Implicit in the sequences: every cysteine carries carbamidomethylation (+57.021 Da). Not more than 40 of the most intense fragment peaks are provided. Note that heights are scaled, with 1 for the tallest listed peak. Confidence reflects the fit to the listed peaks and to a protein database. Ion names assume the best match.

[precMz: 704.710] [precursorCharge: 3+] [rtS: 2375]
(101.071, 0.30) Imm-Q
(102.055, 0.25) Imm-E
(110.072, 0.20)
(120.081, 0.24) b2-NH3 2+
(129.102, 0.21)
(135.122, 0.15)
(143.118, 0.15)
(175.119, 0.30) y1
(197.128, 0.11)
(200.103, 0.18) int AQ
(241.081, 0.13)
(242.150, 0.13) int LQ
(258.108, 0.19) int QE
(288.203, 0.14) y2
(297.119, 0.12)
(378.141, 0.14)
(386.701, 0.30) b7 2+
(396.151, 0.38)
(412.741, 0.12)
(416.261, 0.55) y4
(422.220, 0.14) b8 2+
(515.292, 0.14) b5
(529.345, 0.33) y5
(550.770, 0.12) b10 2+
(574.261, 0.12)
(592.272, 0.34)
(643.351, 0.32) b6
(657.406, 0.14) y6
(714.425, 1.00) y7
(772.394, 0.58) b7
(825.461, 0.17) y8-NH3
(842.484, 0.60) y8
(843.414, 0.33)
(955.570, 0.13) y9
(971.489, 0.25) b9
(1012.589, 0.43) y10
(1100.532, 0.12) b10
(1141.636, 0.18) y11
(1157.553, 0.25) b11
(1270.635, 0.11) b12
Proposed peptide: RVTGTQEAQEGLQGQLGALR
Estimated confidence: 99%
Other possibilities: none
Chemical formula: C87H150N30O31
Theoretical neutral mass: 2111.1083 Da
Share of listed intensity explained: 75%
Bonds covered: 14 of 19
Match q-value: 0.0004
Peptide ends: one end was not made by the enzyme
Order not fixed by the main ion series: R1-T5, G17-A18

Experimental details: The sample was sourced from Mus musculus. Male mice were fed a heavy-lysine SILAC diet for 3-week pulses at different ages (weaning to 7 weeks, with or without a 3-week light chase; 12–15 weeks; 42–45 weeks). The study measured new protein incorporation into cartilage, bone, skin and plasma to follow proteome turnover during skeletal growth and ageing. Recorded for this sample: treatment: pulsed SILAC heavy lysine diet. Enzyme: trypsin. Peptides were fragmented with HCD.